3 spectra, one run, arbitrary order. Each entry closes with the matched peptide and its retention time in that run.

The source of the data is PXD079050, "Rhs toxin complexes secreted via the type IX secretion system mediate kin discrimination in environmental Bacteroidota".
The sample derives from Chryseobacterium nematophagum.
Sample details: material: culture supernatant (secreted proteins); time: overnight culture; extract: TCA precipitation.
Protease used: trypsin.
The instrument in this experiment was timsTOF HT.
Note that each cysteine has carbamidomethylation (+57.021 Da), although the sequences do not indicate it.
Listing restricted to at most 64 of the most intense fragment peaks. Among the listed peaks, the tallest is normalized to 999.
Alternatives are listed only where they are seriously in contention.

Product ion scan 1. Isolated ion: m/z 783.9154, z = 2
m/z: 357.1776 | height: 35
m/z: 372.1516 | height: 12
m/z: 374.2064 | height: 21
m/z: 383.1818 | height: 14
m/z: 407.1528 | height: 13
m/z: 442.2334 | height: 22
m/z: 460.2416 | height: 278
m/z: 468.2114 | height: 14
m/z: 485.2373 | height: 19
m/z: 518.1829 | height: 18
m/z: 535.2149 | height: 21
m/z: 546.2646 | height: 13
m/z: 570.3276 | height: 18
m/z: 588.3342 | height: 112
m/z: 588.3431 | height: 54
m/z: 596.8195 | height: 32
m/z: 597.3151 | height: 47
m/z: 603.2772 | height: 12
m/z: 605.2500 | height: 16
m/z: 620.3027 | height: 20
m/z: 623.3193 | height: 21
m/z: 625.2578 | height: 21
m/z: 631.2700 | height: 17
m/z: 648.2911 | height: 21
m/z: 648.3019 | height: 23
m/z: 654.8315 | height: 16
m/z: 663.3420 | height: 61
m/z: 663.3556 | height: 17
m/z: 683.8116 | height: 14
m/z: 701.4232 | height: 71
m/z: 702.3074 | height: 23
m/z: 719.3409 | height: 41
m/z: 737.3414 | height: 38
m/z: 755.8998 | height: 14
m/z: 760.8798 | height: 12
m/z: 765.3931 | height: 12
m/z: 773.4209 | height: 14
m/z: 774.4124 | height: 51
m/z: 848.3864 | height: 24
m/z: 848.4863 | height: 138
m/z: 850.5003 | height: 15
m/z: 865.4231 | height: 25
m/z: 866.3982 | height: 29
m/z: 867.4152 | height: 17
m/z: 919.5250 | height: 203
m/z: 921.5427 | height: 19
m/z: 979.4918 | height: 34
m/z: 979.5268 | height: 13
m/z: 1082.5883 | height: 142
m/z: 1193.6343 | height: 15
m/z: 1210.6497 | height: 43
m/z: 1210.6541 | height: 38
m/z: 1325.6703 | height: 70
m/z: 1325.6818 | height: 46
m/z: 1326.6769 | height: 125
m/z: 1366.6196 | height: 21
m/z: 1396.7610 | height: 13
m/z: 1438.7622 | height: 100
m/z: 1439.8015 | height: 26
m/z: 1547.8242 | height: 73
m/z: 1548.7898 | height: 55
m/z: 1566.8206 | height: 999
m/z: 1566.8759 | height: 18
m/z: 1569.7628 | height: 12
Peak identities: 460.24 y4 | 588.33 y5 +K | 701.42 y6 +L | 848.49 y7 +F | 919.53 y8 +A | 1082.59 y9 +Y | 1210.65 y10 +Q | 1325.67 y11 +D | 663.34 y11²⁺ | 1438.76 y12 +I | 357.18 b4 | 485.24 b5 +Q | 648.30 b6 +Y | 719.34 b7 +A | 866.40 b8 +F | 979.49 b9 +L | 442.23 y4-H2O | 570.33 y5-H2O | 1193.63 y10-NH3 | 596.82 y10-H2O²⁺ | 597.32 y10-NH3²⁺ | 654.83 y11-NH3²⁺ | 468.21 b5-NH3 | 631.27 b6-NH3 | 702.31 b7-NH3 | 848.39 b8-H2O | 620.30 a6 | 1566.82 precursor
Peptide candidates: {"GAIDQYAFLKPSEK": 0.99}
Recorded at 37.7 min

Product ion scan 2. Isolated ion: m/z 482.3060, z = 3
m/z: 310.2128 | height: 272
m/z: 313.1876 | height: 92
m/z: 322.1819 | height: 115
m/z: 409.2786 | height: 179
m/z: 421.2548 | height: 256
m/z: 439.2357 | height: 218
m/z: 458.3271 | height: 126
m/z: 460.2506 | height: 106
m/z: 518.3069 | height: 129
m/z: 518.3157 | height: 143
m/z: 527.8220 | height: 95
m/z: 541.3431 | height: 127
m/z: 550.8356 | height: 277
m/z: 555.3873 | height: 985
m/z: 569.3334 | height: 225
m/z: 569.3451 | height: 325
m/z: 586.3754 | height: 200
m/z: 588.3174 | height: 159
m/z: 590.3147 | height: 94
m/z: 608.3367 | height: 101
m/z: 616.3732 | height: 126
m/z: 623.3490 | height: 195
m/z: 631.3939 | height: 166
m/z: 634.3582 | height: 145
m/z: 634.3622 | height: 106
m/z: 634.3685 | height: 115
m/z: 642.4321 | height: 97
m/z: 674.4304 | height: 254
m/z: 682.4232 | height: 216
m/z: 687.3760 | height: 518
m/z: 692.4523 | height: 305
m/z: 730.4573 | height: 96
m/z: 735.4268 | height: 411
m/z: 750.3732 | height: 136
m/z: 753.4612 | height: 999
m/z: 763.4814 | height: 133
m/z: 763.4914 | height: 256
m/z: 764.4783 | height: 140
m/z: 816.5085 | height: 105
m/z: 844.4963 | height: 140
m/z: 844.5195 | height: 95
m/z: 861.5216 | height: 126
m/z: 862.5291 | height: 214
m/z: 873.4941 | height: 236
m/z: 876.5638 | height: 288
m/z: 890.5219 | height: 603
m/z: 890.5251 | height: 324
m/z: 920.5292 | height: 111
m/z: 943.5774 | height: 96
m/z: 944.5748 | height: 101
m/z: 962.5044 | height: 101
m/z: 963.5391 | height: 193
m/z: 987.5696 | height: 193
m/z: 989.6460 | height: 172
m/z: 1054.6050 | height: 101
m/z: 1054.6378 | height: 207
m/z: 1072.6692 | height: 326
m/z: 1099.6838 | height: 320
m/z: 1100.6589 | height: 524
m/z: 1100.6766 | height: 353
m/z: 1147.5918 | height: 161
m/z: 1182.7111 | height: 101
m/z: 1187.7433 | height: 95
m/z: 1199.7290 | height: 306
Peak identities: 458.33 y4 | 555.39 y5 +P | 692.45 y6 +H | 763.48 y7 +A | 876.56 y8 +I | 989.65 y9 +I | 569.35 b5 | 682.42 b6 +I | 753.46 b7 +A | 890.52 b8 +H | 987.57 b9 +P | 1100.66 b10 +L | 550.84 b10²⁺ | 1199.73 b11 +V | 1100.68 y10-NH3 | 439.24 b4-NH3 | 873.49 b8-NH3 | 1182.71 b11-NH3 | 541.34 a5 | 862.53 a8 | 1072.67 a10 | 310.21 int(PLV) | 313.19 int(AQI) | 409.28 int(PLVV)
Peptide candidates: {"KQAQIIAHPLVVK": 0.99}
Recorded at 28.5 min

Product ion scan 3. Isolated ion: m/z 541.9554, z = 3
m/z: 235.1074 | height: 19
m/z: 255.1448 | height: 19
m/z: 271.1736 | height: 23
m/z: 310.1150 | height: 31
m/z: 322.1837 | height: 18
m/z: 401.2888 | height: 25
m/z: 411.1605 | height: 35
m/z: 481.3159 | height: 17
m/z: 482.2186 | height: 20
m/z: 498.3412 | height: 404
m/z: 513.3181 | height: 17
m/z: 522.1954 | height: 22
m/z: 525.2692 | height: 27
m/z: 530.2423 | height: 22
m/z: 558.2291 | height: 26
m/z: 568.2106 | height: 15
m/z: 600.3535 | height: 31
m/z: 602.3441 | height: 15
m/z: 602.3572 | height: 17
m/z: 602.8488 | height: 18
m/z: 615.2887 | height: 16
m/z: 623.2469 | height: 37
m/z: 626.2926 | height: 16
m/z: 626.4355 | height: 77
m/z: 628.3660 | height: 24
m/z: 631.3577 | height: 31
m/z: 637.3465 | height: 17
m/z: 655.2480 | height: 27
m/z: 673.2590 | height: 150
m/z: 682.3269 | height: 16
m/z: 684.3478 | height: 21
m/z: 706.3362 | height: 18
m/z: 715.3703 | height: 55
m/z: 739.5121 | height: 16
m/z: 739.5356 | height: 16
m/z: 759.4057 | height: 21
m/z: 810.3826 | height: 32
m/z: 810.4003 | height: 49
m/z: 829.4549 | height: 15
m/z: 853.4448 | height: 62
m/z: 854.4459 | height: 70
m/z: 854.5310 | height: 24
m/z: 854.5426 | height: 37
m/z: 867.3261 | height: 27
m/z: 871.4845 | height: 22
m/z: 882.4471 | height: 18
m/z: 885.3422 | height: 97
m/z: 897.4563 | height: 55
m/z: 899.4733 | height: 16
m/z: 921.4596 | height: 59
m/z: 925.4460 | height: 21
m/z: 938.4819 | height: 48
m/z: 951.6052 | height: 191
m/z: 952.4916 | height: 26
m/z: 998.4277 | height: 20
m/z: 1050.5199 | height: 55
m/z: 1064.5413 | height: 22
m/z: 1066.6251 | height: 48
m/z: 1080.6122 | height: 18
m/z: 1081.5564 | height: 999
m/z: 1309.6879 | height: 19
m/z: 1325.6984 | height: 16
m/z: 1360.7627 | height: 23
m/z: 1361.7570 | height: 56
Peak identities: 401.29 y3 +LLR | 498.34 y4 +P | 626.44 y5 +K | 739.51 y6 +I | 854.54 y7 +D | 951.61 y8 +P | 1066.63 y9 +D | 602.34 y10²⁺ +H | 1361.76 y12 +TG | 558.23 b5 | 673.26 b6 +D | 885.34 b8 +PD | 998.43 b9 +I | 271.17 y2-NH3 | 481.32 y4-NH3 | 655.25 b6-H2O | 867.33 b8-H2O | 235.11 a2 | 310.12 int(GHD) | 411.16 int(TGHD) | 602.85 y10²⁺+i
Peptide candidates: {"DFTGHDPDIKPLLR": 0.99}
Recorded at 36.7 min